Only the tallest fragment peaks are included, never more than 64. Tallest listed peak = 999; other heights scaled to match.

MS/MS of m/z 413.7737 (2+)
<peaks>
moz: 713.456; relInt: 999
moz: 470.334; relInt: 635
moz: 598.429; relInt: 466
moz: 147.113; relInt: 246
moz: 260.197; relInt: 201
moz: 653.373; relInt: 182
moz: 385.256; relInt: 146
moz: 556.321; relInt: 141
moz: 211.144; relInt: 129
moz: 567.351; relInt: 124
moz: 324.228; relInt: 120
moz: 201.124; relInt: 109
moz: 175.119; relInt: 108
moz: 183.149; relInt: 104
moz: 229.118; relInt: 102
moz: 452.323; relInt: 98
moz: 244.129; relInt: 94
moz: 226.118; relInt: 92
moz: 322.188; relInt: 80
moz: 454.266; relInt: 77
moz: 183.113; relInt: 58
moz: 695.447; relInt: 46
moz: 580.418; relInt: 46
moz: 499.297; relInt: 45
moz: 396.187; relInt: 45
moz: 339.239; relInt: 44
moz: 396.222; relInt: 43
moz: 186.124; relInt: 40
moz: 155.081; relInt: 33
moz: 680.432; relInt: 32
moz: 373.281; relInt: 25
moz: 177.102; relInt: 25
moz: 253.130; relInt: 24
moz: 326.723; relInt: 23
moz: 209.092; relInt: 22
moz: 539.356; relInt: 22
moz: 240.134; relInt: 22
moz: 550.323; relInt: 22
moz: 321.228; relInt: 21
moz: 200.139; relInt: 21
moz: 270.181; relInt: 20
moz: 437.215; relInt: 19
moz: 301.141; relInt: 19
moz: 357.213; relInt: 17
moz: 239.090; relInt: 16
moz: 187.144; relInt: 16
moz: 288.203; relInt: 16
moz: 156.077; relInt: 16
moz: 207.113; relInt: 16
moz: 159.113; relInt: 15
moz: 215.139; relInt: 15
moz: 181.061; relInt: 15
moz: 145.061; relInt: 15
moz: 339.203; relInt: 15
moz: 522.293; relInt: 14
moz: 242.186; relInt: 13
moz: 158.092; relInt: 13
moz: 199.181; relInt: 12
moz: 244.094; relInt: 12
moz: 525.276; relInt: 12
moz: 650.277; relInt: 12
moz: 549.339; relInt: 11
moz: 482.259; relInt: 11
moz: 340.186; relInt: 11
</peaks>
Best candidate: IDKPILK, probability 99%
PTMs: none
Formula: C39H71N9O10
Intensity explained: 71%
From protein: Large ribosomal subunit protein uL2 (Rpl8, P62918)
Protein positions: 175-181
Ion assignments: y1 at 147.113 | int(PI-CO) at 183.149 | a2 at 201.124 | int(PI) at 211.144 | b2 at 229.118 | y2-H2O at 242.186 | int(DK) at 244.129 | y2 at 260.197 | int(PIL) at 324.228 | b3-H2O at 339.203 | int(KPI) at 339.239 | b3-NH3 at 340.186 | b3 at 357.213 | y3 at 373.281 | y4-H2O at 452.323 | b4 at 454.266 | y4 at 470.334 | a5 at 539.356 | b5-H2O at 549.339 | b5-NH3 at 550.323 | b5 at 567.351 | y5 at 598.429 | b6 at 680.432 | y6-H2O at 695.447 | y6 at 713.456

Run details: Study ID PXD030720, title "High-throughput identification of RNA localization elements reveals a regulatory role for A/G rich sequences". Sample: Mus musculus. Recorded for this sample: material: RNA pull-down eluate from differentiated neuronal cell lysate; extract: desthiobiotinylated RNA affinity purification. The digestion used trypsin. MS used: Q Exactive HF. Charge deconvolution was applied to those fragments whose charge was readable.